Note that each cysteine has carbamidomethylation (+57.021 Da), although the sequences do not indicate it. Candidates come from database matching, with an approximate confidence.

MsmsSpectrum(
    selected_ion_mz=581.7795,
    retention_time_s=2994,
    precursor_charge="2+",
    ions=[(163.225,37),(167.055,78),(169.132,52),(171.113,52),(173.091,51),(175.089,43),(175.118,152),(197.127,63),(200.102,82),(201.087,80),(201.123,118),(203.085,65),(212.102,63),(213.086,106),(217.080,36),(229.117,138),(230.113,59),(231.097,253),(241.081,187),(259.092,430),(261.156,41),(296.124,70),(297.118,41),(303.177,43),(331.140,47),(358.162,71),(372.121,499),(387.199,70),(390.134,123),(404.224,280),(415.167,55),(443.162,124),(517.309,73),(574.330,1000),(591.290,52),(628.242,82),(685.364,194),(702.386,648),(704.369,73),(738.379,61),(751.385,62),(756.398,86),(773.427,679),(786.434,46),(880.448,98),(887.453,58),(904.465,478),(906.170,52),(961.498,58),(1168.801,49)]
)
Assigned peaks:
171.113,internal-GL
175.089,internal-MA-CO
175.118,y1
200.102,internal-AQ
203.085,internal-MA
212.102,internal-TQ-H2O
230.113,internal-TQ
231.097,a2
241.081,b2-H2O
259.092,b2
303.177,y2
331.140,internal-MAQ
372.121,b3-H2O
387.199,y3-NH3
390.134,b3
404.224,y3
443.162,b4-H2O
517.309,y4
574.330,y5
628.242,b6-H2O
685.364,y6-NH3
702.386,y6
756.398,y7-NH3
773.427,y7
904.465,y8
Leading candidate: EEMAQGLTQR
Reliability: near certain
Other contenders: none
Modified residues: none
Elemental formula: C46H79N15O18S
Matched intensity: 78%
Bonds covered: 8 of 9
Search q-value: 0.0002
Protein match: Probable S-adenosylmethionine synthase (mat, O67275)
Protein's organism: Aquifex aeolicus
Precursor neutral mass: 1161.544 Da
Cleavage: one end was not made by the enzyme
Residues whose order the peaks leave open: none

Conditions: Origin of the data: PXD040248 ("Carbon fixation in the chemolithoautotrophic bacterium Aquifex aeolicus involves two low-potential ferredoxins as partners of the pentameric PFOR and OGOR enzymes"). Sample organism: Aquifex aeolicus. Sample details: strain: VF5; material: cells; medium: SME mineral medium with thiosulfate under H2/CO2; time: late exponential phase; extract: total protein extract (5% SDS), S-Trap digestion. Enzyme: trypsin. Setup: Q Exactive, HCD.